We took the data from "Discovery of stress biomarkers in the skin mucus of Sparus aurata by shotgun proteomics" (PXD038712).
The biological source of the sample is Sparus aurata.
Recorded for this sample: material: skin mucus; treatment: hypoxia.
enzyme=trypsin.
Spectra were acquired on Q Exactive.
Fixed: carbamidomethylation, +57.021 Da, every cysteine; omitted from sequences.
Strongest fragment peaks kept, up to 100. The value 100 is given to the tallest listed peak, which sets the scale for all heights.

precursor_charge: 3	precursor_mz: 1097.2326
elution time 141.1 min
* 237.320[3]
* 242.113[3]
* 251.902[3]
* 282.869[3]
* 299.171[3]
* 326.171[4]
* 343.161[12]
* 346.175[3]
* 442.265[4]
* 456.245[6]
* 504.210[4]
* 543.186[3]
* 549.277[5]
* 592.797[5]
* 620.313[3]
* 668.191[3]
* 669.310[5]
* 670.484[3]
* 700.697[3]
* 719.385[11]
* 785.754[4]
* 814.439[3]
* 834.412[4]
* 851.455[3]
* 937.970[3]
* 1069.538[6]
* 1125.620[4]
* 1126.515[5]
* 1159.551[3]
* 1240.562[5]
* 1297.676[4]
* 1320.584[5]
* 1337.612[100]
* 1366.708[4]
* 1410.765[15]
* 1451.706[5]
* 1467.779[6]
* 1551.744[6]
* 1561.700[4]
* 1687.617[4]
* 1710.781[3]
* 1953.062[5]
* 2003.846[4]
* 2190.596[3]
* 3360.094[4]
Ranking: {"NVELTQEDVRLLGLSATLPNYEDVATCLR": "99%"}
PTMs: only the fixed ones; Theoretical neutral mass: 3288.6660 Da; Intensity explained: 69%; Bond coverage: 14 of 28; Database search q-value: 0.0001; Protein: U5 small nuclear ribonucleoprotein 200 kDa helicase (SNRNP200, A0A671XRR3); Protein positions: 636-664
Identified fragments:
b(3) 343.161
b(4) 456.245
internal-PNYE 504.210
y(4) 549.277
b(10)++ 592.797
y(5) 620.313
y(11)++ 669.310
y(6) 719.385
y(7) 834.412
y(9) 1126.515
y(10) 1240.562
b(11) 1297.676
y(11)-NH3 1320.584
y(11) 1337.612
b(12) 1410.765
b(13) 1467.779
y(13) 1551.744
b(18) 1953.062